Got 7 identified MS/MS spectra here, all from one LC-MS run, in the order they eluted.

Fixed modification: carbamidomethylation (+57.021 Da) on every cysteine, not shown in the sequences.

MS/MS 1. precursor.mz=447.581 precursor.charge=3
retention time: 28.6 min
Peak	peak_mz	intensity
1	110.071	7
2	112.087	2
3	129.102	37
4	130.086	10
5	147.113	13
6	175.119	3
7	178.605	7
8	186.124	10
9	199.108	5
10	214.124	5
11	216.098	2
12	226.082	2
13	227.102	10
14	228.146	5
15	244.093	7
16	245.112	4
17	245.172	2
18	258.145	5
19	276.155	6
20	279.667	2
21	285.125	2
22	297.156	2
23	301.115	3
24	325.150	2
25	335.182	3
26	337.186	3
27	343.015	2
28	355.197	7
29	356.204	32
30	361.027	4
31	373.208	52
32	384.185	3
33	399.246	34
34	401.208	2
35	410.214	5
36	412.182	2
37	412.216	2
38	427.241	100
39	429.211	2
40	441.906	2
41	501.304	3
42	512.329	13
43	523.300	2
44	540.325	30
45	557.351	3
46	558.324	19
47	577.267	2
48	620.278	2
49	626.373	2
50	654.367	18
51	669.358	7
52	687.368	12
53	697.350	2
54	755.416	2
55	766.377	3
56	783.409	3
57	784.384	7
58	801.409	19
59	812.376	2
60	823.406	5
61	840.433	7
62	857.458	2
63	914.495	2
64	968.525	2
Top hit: RAQALNEGKPEK
ID confidence: 99%
Formula: C56H97N19O19; Theoretical neutral mass: 1339.7208 Da; Explained intensity: 92%; Cleavages seen: 10 of 11
Identified fragments: imm. R-NH3 112.087; y1-H2O 129.102; y1-NH3 130.086; y1 147.113; b3++ 178.605; int GK 186.124; int PE-CO 199.108; b4++ 214.124; int NE-CO 216.098; int NE-H2O 226.082; int PE 227.102; b2 228.146; int NE 244.093; y2-H2O 258.145; y2 276.155; y5++ 279.667; int NEG 301.115; y6-H2O++ 335.182; y3-H2O 355.197; b3 356.204; y3 373.208; a4 399.246; y7++ 401.208; b4-NH3 410.214; int EGKP 412.216; b4 427.241; int NEGK 429.211; prec-NH3+++ 441.906; y4 501.304; a5 512.329; b5-NH3 523.300; b5 540.325; y5 558.324; a6 626.373; b6 654.367; y6-H2O 669.358; y6 687.368; a7 755.416; b7-NH3 766.377; b7 783.409; y7-NH3 784.384; y7 801.409; b8-NH3 823.406; b8 840.433; y8 914.495; b9 968.525

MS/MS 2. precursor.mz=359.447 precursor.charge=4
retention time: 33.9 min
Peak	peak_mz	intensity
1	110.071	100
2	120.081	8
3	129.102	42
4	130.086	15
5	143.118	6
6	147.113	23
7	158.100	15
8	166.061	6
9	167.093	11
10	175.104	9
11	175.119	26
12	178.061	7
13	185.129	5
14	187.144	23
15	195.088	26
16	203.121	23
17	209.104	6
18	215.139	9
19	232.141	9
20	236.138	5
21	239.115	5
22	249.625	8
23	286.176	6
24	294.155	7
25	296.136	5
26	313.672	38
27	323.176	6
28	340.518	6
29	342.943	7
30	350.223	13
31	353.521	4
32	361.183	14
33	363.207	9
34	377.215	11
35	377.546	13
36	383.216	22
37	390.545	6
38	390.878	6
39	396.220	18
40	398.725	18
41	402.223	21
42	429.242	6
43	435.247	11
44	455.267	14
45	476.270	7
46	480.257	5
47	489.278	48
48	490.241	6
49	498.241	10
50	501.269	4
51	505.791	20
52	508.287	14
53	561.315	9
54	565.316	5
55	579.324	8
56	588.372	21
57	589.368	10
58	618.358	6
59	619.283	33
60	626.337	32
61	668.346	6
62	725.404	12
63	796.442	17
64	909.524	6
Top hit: MVGHTIAVHEGRK
ID confidence: 99%
Formula: C61H103N21O17S; Theoretical neutral mass: 1433.7562 Da; Explained intensity: 64%; Cleavages seen: 10 of 12
Identified fragments: imm. H 110.071; y1-H2O 129.102; y1-NH3 130.086; y1 147.113; int GH-CO 167.093; int IA 185.129; int TI-CO 187.144; int GH 195.088; a2 203.121; int TI 215.139; y4-H2O++ 236.138; int HT 239.115; int TIA 286.176; int VGH 294.155; int GHT 296.136; y5++ 313.672; y6++ 363.207; y10+++ 383.216; b8-H2O++ 396.220; y7++ 398.725; y11+++ 402.223; y12+++ 435.247; y8++ 455.267; y4 489.278; y9++ 505.791; y10-H2O++ 565.316; y5 626.337; y6 725.404; y7 796.442; y8 909.524

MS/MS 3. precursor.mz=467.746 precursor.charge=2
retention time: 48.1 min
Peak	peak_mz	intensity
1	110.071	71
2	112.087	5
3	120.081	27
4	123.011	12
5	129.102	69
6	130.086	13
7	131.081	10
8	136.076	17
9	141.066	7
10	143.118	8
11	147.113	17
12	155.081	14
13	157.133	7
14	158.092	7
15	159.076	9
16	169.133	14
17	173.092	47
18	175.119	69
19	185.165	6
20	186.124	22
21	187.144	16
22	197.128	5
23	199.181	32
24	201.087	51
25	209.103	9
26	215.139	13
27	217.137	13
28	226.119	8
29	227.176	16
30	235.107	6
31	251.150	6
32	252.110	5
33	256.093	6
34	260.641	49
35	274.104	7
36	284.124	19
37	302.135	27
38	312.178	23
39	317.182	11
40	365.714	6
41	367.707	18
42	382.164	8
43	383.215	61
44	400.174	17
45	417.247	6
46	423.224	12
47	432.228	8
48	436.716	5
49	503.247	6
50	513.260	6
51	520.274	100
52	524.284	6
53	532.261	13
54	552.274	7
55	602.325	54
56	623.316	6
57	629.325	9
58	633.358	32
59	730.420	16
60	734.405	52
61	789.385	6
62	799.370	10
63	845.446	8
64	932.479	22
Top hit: AETLHAHR
ID confidence: 99%
Formula: C39H63N15O12; Theoretical neutral mass: 933.4781 Da; Explained intensity: 58%; Cleavages seen: 7 of 7
Identified fragments: imm. H 110.071; imm. R-NH3 112.087; y1-NH3 158.092; a2 173.092; y1 175.119; int TL-CO 187.144; int TL-H2O 197.128; b2 201.087; int HA 209.103; int TL 215.139; int LH 251.150; y4++ 260.641; b3-H2O 284.124; b3 302.135; y2 312.178; y5++ 317.182; y6++ 367.707; y3 383.215; y7-H2O++ 423.224; y7++ 432.228; y4-NH3 503.247; y4 520.274; a5 524.284; b5 552.274; b6 623.316; y5 633.358; y6 734.405

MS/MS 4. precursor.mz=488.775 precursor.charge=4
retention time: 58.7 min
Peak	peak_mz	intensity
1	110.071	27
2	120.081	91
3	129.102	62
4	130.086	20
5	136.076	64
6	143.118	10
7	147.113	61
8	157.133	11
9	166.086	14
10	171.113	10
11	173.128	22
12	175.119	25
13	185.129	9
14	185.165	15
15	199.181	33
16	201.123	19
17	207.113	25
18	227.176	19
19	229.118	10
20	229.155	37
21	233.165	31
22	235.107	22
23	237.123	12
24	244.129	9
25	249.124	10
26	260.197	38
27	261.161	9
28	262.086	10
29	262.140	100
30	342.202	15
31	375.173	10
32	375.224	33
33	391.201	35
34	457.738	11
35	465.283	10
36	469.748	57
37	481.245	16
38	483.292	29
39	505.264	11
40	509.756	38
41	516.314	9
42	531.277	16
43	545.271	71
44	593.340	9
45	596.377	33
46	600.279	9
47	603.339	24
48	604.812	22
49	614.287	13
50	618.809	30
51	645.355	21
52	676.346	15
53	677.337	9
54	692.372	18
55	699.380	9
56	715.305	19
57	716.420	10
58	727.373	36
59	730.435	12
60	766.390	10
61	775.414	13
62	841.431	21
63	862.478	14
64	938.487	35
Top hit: KGPSIIIAYAPCINHGLK
ID confidence: 90%
Formula: C89H146N24O23S; Theoretical neutral mass: 1951.0713 Da; Explained intensity: 30%; Cleavages seen: 7 of 17
Identified fragments: imm. H 110.071; y1-H2O 129.102; y1-NH3 130.086; imm. Y 136.076; y1 147.113; y2 260.197; b5-H2O 465.283; y8++ 469.748; b5 483.292; y9++ 505.264; b6 596.377; y7 841.431; y8 938.487

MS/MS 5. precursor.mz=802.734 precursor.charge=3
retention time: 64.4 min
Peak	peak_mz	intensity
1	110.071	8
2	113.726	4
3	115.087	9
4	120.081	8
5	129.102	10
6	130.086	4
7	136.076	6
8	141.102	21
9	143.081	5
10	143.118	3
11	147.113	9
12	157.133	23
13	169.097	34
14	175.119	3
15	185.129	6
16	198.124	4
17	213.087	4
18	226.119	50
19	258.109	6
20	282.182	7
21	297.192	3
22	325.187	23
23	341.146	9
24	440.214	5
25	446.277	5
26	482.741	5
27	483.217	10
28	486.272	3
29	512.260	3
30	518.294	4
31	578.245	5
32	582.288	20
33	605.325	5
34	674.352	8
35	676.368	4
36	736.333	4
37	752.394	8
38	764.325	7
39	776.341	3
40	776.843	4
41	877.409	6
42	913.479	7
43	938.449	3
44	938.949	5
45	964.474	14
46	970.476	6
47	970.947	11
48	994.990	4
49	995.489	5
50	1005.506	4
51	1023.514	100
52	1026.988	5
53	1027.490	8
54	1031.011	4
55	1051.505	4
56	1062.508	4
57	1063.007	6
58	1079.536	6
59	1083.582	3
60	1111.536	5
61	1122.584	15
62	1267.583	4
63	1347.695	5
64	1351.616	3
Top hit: AIPAIGFIAHM[+15.9949]DTSPDFSGTNVK as its M+1 isotope
ID confidence: 99%
Formula: C107H165N27O34S; Theoretical neutral mass: 2404.1733 Da; Explained intensity: 27%; Cleavages seen: 11 of 22
Identified fragments: imm. H 110.071; imm. F 120.081; y1-H2O 129.102; y1-NH3 130.086; y1 147.113; a2 157.133; b2 185.129; b3 282.182; y9++ 482.741; int PAIGF 486.272; y5 518.294; y6 605.325; y7 752.394; y14++ 776.341; y14++ iso1 776.843; y9 964.474; y19-CH4SO++ 994.990; y19-CH4SO++ iso1 995.489; y19++ 1026.988; y19++ iso1 1027.490; y10 1051.505; y20++ 1062.508; y20++ iso1 1063.007; y12 1267.583

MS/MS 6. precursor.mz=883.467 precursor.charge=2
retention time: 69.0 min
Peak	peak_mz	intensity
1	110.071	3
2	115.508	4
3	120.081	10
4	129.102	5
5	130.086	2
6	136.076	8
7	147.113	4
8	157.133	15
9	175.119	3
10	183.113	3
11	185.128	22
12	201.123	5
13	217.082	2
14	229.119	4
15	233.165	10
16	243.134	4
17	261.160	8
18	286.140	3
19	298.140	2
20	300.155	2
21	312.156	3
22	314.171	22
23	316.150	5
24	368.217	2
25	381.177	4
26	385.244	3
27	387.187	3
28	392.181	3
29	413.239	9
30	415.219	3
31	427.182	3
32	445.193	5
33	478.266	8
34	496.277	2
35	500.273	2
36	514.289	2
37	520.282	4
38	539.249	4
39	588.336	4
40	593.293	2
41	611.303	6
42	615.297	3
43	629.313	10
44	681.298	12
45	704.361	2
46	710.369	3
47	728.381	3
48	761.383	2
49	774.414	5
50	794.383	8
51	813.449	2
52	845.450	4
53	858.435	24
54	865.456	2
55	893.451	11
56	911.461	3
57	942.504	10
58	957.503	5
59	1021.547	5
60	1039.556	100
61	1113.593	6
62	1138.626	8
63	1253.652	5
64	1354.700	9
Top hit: FLYDIGVVPGPEPYAK as its M+1 isotope
ID confidence: 99%
Formula: C86H125N17O23; Theoretical neutral mass: 1763.9134 Da; Explained intensity: 26%; Cleavages seen: 9 of 15
Identified fragments: imm. F 120.081; y1-H2O 129.102; y1-NH3 130.086; imm. Y 136.076; y1 147.113; y2-NH3 201.123; int DI 229.119; a2 233.165; b2 261.160; int DIG 286.140; int PGPE 381.177; int LYD 392.181; y4 478.266; b4 539.249; y6 704.361; y7 761.383; y8 858.435; y9 957.503; y11 1113.593

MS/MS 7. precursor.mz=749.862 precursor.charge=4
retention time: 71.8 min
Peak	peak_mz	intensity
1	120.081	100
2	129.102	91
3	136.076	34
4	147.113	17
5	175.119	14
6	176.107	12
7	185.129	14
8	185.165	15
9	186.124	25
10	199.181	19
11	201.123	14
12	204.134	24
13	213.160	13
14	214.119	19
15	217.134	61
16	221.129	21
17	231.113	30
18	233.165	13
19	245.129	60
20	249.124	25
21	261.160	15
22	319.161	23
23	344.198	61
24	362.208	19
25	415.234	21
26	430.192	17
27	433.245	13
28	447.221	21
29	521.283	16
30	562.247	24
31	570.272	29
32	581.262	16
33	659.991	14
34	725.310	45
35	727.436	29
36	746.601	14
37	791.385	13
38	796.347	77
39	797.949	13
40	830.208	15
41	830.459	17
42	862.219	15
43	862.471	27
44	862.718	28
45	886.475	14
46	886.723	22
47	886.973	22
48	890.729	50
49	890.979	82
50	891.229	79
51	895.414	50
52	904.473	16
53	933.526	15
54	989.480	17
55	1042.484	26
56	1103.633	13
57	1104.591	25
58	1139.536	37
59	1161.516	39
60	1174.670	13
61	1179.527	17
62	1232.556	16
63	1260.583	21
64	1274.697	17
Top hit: FTLFAPDEAVAHGDTVSVPFVAYDQN[+0.9840]GK
ID confidence: 90%
Formula: C137H198N32O44; Theoretical neutral mass: 2995.4240 Da; Explained intensity: 46%; Cleavages seen: 12 of 27
Identified fragments: imm. F 120.081; y1-H2O 129.102; imm. Y 136.076; y1 147.113; y2-H2O 186.124; y2 204.134; a2 221.129; b2-H2O 231.113; b2 249.124; y3 319.161; b3-H2O 344.198; b3 362.208; int PFVA 415.234; y4-NH3 430.192; int TLFA 433.245; y4 447.221; y5 562.247; y10++ 570.272; y6 725.310; y7 796.347; y8 895.414; y9 1042.484; y10 1139.536

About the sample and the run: Enzyme used for proteolysis: trypsin. MS2 spectra: HCD, acquired on Orbitrap Exploris 480.